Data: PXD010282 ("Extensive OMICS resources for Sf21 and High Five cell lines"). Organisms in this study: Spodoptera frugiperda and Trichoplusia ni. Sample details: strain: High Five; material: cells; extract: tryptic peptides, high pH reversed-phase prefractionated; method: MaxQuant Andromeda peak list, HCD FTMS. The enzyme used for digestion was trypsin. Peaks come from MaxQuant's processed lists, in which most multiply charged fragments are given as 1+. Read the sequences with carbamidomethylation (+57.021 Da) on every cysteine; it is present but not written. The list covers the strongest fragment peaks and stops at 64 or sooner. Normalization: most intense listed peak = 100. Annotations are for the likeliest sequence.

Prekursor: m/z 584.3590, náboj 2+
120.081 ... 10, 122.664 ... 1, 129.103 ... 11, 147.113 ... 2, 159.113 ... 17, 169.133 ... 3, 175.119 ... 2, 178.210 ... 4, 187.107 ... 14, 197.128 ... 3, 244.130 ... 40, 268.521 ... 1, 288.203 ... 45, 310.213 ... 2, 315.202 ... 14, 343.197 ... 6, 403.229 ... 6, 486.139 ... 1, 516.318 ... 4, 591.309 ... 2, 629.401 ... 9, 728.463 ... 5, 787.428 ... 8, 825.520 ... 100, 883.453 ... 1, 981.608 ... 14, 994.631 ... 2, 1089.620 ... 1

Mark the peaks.
* 159.113 = a2
* 169.133 = int(VP-CO)
* 175.119 = y1
* 187.107 = b2
* 197.128 = int(VP)
* 244.130 = b3
* 288.203 = y2
* 310.213 = int(PVI)
* 315.202 = y5 2+
* 343.197 = b4
* 403.229 = y3
* 516.318 = y4
* 629.401 = y5
* 728.463 = y6
* 825.520 = y7
* 981.608 = y9

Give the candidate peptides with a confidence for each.
  SVGVPVILN[+0.9840]LR (99%)

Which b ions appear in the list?
b2, b3 and b4.

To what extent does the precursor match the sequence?
The calculated m/z equals 584.3584; accordingly, the error equals +1.0 ppm.